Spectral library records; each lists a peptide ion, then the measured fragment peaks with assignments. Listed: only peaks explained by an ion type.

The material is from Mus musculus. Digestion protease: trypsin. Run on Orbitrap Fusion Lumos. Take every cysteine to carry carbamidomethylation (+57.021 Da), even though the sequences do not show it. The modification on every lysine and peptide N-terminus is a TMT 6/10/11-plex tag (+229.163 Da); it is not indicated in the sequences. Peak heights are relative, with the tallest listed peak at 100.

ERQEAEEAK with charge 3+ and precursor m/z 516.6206
173.092   8 [int. EA-28]
201.087   13 [int. EA]
230.171   83 [whole tag]
258.161   28 [b2^2+]
313.677   19 [b3-17^2+]
322.191   10 [b3^2+]
359.214   21 [b1]
376.277   73 [y1]
378.199   11 [b4-17^2+]
386.712   48 [b4^2+]
422.231   11 [b5^2+]
447.314   100 [y2]
486.752   37 [b6^2+]
498.289   31 [b2-17]
551.274   49 [b7^2+]
558.346   18 [y3-18]
576.357   69 [y3]
586.793   12 [b8^2+]
595.324   16 [y8^2+]
626.348   51 [b3-17]
687.390   14 [y4-18]
705.400   43 [y4]
755.390   58 [b4-17]
772.417   13 [b4]
776.437   39 [y5]
826.428   31 [b5-17]
905.480   10 [y6]
944.501   10 [a6]
955.470   19 [b6-17]
972.497   19 [b6]
1033.536   9 [y7]
1073.544   17 [a7]
1084.513   10 [b7-17]
1101.539   26 [b7]
1144.580   10 [a8]
1172.577   11 [b8]
ID confidence: 99%

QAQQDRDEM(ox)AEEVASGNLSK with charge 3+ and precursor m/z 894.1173
230.170   100 [whole tag]
330.234   10 [a1]
358.229   16 [b1]
376.276   57 [y1]
429.266   15 [b2]
463.308   38 [y2]
536.272   12 [b7^2+]
557.327   13 [b3]
576.391   15 [y3]
685.382   20 [b4]
747.456   15 [y5]
800.411   28 [b5]
834.489   13 [y6]
872.782   10 [prec-64^3+]
905.523   16 [y7]
ID confidence: 99%

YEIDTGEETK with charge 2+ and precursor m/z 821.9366
136.076   11 [immonium Y]
230.171   100 [whole tag]
365.238   10 [a1]
376.277   30 [y1]
393.234   12 [b1]
477.324   10 [y2]
494.283   12 [a2]
522.277   28 [b2]
606.364   7 [y3]
635.360   6 [b3]
750.388   22 [b4]
792.433   6 [y5]
893.479   11 [y6]
ID confidence: 99%

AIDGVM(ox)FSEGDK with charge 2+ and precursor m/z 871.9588
120.081   3 [immonium F]
230.171   100 [whole tag]
273.213   22 [a1]
301.208   41 [b1]
376.277   56 [y1]
386.297   12 [a2]
414.292   13 [b2]
491.303   5 [y2]
501.324   4 [a3]
529.319   51 [b3]
548.325   16 [y3]
586.341   24 [b4]
657.414   34 [a5]
677.368   6 [y4]
685.409   18 [b5]
764.400   11 [y5]
768.446   10 [b6-64]
839.957   18 [prec-64^2+]
911.467   9 [y6]
915.513   4 [b7-64]
994.504   14 [y7-64]
1131.586   2 [b9-64]
1132.586   3 [b9-64 iso1]
1150.593   13 [y9-64]
1265.621   5 [y10-64]
1303.640   4 [b11-64]
1378.704   2 [y11-64]
ID confidence: 99%